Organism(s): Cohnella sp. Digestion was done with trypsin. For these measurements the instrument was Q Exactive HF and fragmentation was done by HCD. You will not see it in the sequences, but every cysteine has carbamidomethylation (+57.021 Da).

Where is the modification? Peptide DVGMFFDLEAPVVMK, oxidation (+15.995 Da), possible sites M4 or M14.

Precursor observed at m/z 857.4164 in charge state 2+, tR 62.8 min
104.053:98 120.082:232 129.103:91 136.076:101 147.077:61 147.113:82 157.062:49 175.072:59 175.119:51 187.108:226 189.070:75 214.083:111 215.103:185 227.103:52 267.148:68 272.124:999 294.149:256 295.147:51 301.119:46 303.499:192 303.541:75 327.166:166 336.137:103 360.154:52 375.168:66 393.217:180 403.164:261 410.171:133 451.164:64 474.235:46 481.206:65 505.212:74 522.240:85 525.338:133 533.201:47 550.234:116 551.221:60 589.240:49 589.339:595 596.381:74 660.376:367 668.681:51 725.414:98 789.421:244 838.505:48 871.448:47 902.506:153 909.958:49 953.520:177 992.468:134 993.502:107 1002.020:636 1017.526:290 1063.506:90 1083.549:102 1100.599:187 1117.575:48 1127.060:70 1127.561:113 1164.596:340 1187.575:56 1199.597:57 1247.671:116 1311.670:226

For y5 at 589.339, y6 at 660.376 and y10 at 1164.596, M14 gives a match and placement on M4 gives none. M14 carries the modification: DVGMFFDLEAPVVM[Oxidation]K.

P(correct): 99%
Peak identities:
  272.124 b3
  589.339 y5
  660.376 y6
  1164.596 y10
  1017.526 y9
  403.164 b4
  294.149 y2
  789.421 y7
  120.082 Imm-F
  1311.670 y11
  187.108 a2
  1100.599 y10-CH4SO
  215.103 b2
  393.217 y3
  902.506 y8
  525.338 y5-CH4SO
  410.171 internal-FFD
  1247.671 y11-CH4SO
  550.234 b5
  336.137 internal-GMF
  104.053 Imm-M
  129.103 y1-H2O
  522.240 a5
  147.113 y1
  189.070 internal-GM
  596.381 y6-CH4SO
  267.148 internal-FF-CO
  375.168 a4
  295.147 internal-FF
  838.505 y8-CH4SO